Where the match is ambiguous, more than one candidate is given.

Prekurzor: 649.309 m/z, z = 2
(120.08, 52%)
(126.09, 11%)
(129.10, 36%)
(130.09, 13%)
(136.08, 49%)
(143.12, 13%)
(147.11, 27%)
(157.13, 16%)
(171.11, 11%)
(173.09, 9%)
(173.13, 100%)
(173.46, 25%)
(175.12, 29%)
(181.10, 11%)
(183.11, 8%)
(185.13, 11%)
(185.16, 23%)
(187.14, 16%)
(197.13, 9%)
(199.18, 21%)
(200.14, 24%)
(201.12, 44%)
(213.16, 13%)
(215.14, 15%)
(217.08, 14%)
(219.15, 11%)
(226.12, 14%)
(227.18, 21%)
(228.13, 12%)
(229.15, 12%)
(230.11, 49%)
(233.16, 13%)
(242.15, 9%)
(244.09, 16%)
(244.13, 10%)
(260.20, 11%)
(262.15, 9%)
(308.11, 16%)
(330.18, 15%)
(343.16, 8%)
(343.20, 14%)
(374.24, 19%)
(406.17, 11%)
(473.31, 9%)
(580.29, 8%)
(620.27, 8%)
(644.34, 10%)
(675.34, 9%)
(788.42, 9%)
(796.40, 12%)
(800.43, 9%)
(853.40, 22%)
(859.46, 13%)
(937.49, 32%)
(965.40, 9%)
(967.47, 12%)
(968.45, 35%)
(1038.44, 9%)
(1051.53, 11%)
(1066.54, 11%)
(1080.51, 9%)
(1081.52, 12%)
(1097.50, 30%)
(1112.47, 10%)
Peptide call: SLEGDC[+57.0215]YVNLK (very strong, 99%)
Mods: carbamidomethylation on C6 | Formula: C55H88N14O20S | Calculated mass: 1296.6020 Da | Bond coverage: 7 of 10 | Residues whose order the peaks leave open: S1-L2, G4-D5, C6-Y7
Assignments: 147.11 = y1 +K | 260.20 = y2 +L | 374.24 = y3 +N | 473.31 = y4 +V | 796.40 = y6 +C[+57.0215]Y | 968.45 = y8 +GD | 1097.50 = y9 +E | 201.12 = b2 +SL | 129.10 = y1-H2O | 130.09 = y1-NH3 | 183.11 = b2-H2O | 173.13 = a2 | 136.08 = Y immonium

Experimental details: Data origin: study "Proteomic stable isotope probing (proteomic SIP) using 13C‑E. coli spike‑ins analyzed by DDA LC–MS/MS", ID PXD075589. Sample conditions: organism: mouse gut microbiome with Escherichia coli spike-in; material: feces peptides spiked with E. coli peptides; treatment: 13C-labeled E. coli peptide spike-in; dose: 2 atom% 13C. The protease used was trypsin. The measurements used Orbitrap Fusion as the mass spectrometer and HCD for fragmentation.